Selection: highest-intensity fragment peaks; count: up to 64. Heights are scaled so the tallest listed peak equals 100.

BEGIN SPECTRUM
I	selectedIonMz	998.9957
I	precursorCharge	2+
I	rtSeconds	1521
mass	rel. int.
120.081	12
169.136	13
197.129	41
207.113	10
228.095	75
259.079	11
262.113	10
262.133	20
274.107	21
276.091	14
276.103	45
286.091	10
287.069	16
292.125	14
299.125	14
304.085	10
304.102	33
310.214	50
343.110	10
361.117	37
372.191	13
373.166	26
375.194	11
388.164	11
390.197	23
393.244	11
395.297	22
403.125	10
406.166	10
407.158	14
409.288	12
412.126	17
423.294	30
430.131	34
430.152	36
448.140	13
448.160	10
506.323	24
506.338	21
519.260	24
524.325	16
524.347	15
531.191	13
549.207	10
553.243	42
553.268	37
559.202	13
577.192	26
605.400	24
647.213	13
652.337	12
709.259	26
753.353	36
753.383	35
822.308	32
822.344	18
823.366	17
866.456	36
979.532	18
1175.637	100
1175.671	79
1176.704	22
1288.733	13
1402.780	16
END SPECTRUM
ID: [Carbamidomethyl]-DMGSFNIPVIITVYQDK - 55%; DM[Carbamidomethyl]GSFNIPVIITVYQDK - 10%; D[Carbamidomethyl]MGSFNIPVIITVYQDK - 10%; anything else - 25%
Too few site-determining ions to place the modification firmly.
Observed mass: 1995.977 Da
Labelled peaks, taking the likeliest candidate: 120.081 = imm. F, 276.103 = a2+, 286.091 = b2-H2O+, 310.214 = internal-IPV, 343.110 = b3-H2O+, 361.117 = b3+, 372.191 = y3-H2O+, 373.166 = y3-NH3+, 390.197 = y3+, 407.158 = internal-YQD, 423.294 = internal-IPVI, 430.131 = b4-H2O+, 553.268 = y4+, 652.337 = y5+, 709.259 = b6+, 753.383 = y6+, 822.344 = b7+, 866.456 = y7+, 979.532 = y8+, 1175.671 = y10+, 1288.733 = y11+, 1402.780 = y12+

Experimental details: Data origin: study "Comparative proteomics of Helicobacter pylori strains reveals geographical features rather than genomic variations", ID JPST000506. Recorded for this sample: organism: Helicobacter pylori. The sample was digested using trypsin.